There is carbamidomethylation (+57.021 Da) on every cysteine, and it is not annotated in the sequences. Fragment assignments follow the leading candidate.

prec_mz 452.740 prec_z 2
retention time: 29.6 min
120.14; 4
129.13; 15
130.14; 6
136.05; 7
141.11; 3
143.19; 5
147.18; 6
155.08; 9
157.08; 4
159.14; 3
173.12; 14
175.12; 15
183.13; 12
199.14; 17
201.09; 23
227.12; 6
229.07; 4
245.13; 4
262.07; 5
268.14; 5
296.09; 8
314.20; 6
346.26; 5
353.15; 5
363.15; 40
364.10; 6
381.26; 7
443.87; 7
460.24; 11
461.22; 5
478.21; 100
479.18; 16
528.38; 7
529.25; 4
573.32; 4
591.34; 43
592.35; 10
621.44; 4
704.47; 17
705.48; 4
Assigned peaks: y4 (478.21), y5 (591.34), y3 (363.15), b2 (201.09), y6 (704.47), y4 iso1 (479.18), y1 (175.12), a2 (173.12), b2-H2O (183.13), y4-H2O (460.24), y5 iso1 (592.35), b3-H2O or y5²⁺ (296.09), parent-H2O²⁺ (443.87), y3 iso1 (364.10), b3 (314.20), y2 (262.07), y3-NH3 (346.26), y1-H2O (157.08), y6 iso1 (705.48), y2-NH3 (245.13), y5-H2O (573.32)
Ranking:
* EALIDTSR (0.99)
PTMs: none
Calculated monoisotopic mass: 903.4662 Da
Bond coverage: 6 of 7
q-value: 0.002
Organism: Methylorubrum extorquens
Precursor neutral mass: 903.465 Da
Residues the ladder does not order: E1-A2

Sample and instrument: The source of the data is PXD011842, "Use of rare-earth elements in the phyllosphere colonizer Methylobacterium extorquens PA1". The origin of the sample is Methylorubrum extorquens PA1. Conditions of this sample: strain: PA1; material: bacterial cells; setting: in planta (Arabidopsis thaliana phyllosphere). Digested with trypsin. The instrument in this experiment was Orbitrap Fusion; ions were fragmented by HCD. Fragments were measured at unit resolution, so match them within 0.5 m/z.